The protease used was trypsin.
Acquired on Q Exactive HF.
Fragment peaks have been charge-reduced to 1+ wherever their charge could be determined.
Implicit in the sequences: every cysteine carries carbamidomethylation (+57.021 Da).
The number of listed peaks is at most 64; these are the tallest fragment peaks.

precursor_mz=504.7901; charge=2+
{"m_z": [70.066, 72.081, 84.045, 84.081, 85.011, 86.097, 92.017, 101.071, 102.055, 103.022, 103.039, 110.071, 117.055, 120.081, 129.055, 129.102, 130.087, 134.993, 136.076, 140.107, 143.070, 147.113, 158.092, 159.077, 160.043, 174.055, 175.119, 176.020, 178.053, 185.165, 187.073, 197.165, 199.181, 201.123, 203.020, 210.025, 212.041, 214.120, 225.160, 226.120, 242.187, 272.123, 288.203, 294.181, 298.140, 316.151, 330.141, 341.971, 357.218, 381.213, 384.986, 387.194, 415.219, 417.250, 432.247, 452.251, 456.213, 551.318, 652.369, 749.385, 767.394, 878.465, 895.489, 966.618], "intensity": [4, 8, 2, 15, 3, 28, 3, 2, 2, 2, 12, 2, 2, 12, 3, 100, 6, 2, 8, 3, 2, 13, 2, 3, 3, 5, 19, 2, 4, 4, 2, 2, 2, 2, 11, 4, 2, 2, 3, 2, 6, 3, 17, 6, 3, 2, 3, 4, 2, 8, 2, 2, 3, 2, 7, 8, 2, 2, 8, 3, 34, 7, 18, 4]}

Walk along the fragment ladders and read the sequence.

Precursor (2+) at m/z 504.7901: neutral mass 1007.566 Da.

From a start of water plus a proton (19.018), the y ions read from the C-terminal end:
y1 147.113: +128.095 = K
y2 294.181: +147.068 = F
y3 381.213: +87.032 = S
y4 452.251: +71.038 = A
y5 551.318: +99.067 = V
y6 652.369: +101.051 = T
y7 767.394: +115.025 = D
y8 895.489: +128.095 = K
From the end of the y ladder to the whole peptide (MH+): 113.08 = L/I

Answer: the peptide is LKDTVASFK, with calculated mass 1007.565 Da. Note that the steps do not separate L from I.

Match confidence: 0.99
Annotated peaks: 72.081 (immonium V); 84.081 (immonium K-NH3); 86.097 (immonium L/I); 120.081 (immonium F); 129.102 (y1-H2O); 130.087 (y1-NH3); 147.113 (y1); 225.160 (b2-NH3); 242.187 (b2); 294.181 (y2); 298.140 (internal DTV-H2O); 316.151 (internal DTV); 381.213 (y3); 452.251 (y4); 551.318 (y5); 652.369 (y6); 749.385 (y7-H2O); 767.394 (y7); 878.465 (y8-NH3); 895.489 (y8)